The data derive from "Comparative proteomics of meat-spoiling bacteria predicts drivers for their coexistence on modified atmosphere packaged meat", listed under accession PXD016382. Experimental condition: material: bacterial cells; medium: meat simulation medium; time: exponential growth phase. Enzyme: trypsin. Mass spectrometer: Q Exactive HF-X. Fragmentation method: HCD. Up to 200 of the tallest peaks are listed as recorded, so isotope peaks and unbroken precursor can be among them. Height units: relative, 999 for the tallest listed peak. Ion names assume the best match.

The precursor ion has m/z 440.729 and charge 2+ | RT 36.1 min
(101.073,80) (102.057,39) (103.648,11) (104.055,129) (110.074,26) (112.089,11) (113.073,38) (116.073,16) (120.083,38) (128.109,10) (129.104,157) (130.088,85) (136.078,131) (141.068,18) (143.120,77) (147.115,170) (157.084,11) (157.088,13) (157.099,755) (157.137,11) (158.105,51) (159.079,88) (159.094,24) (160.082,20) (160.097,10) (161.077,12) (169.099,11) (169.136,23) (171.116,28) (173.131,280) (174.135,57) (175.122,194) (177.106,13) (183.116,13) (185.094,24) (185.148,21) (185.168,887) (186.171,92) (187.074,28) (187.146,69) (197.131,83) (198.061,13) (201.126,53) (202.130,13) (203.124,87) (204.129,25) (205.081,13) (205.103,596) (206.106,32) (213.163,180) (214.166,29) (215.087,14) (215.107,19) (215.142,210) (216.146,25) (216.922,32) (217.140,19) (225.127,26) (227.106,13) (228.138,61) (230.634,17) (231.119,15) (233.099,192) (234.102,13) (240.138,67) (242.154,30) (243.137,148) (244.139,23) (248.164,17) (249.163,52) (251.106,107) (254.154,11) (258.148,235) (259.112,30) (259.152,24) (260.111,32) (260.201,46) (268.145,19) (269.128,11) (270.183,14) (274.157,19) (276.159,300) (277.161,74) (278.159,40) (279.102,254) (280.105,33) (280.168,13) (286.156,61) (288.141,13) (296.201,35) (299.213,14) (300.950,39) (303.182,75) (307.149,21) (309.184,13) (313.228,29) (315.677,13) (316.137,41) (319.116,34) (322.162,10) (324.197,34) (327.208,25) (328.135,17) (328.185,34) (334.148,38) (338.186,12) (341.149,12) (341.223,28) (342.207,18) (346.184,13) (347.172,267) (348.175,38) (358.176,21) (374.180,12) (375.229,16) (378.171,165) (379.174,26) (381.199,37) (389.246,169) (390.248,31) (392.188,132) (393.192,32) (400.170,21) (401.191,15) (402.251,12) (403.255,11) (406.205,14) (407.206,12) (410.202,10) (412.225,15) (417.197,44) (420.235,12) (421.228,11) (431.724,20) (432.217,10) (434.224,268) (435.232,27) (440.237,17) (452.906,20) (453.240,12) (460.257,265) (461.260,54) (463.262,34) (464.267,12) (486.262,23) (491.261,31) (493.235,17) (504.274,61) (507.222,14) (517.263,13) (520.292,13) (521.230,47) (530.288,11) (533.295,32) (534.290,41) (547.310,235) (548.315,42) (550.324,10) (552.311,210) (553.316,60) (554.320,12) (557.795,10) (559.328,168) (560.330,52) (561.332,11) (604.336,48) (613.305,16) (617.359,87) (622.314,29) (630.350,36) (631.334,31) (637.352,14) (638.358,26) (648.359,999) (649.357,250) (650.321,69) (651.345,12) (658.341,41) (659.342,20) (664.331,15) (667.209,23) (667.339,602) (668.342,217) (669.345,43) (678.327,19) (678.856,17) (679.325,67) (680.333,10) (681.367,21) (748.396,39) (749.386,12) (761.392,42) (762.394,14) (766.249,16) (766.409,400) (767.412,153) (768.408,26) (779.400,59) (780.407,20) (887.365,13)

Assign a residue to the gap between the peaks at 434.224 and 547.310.
The separation is 113.086, consistent with leucine or isoleucine (L/I) at residue mass 113.084.

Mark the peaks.
y1: 175.122
y2: 303.182
y3: 434.224
y4: 547.310
y4++: 274.157
y5: 648.359
y6: 779.400
b2: 233.099
b3: 334.148
y2-NH3: 286.156
y3-NH3: 417.197
y4-NH3: 530.288
y5-H2O: 630.350
y5-NH3: 631.334
y5-H2O++: 315.677
y6-H2O: 761.392
y6-H2O++: 381.199
b2-H2O: 215.087
b3-H2O: 316.137
a2: 205.103
p-H2O++: 431.724
p-NH3++: 432.217
MTL internal: 346.184
imm(Q): 101.073
imm(M): 104.055
imm(R-NH3): 112.089
a2 isotope: 206.106
b2 isotope: 234.102
y4 isotope: 548.315
y5 isotope: 649.357
y6-H2O isotope: 762.394
y6 isotope: 780.407

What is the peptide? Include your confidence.
TMTLMQR
Posterior probability: 99%
Lower-ranked matches: none close

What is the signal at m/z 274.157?
Peak m/z 274.157 -> y4++: the last 4 residues (LMQR), charge 2+.

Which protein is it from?
Antibiotic biosynthesis monooxygenase (CKN69_08205, A0A2R7ZZA3, Carnobacterium divergens), residues 26 to 32 (other genes whose proteins hold it: 1).

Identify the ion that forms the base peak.
Identity of m/z 648.359: y5 - the last 5 residues (TLMQR), charge 1+.

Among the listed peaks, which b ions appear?
b2 and b3.